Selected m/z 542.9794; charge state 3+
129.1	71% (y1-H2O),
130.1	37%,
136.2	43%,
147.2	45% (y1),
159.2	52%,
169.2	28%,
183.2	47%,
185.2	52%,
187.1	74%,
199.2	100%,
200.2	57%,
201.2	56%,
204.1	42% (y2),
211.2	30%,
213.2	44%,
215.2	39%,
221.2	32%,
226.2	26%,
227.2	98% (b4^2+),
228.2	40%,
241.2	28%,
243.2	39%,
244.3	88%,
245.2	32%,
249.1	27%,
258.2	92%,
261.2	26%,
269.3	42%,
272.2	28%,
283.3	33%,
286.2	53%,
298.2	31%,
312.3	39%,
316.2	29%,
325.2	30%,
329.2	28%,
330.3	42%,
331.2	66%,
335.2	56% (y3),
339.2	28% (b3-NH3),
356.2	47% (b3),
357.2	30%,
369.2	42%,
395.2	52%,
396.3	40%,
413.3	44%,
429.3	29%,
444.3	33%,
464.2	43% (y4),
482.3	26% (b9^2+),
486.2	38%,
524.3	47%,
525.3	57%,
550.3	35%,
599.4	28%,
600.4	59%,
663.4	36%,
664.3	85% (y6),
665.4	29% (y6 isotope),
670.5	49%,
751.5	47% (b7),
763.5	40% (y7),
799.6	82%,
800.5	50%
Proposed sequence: NLKPLGQLVSLEMGK (confidence 0.99)
Chemical formula: C72H127N19O21S | Calculated monoisotopic mass: 1625.9175 Da | Precursor error: -0.7 ppm | Bond coverage: 9 of 14 | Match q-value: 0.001 | From protein: aldehyde dehydrogenase (NAD(+)) (411140, A0A7M7R8K7) | Species: Apis mellifera | Residues the ladder does not order: N1-K3, L5-Q7, S10-L11

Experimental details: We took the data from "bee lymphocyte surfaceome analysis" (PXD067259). Taxonomy: Apis mellifera. Conditions of this sample: material: hemocytes; extract: cell-surface tryptic shaving peptides. The digestion used trypsin. Fragmentation by HCD; spectra measured on Orbitrap Exploris 240. Fragment m/z values are accurate only to about 0.5.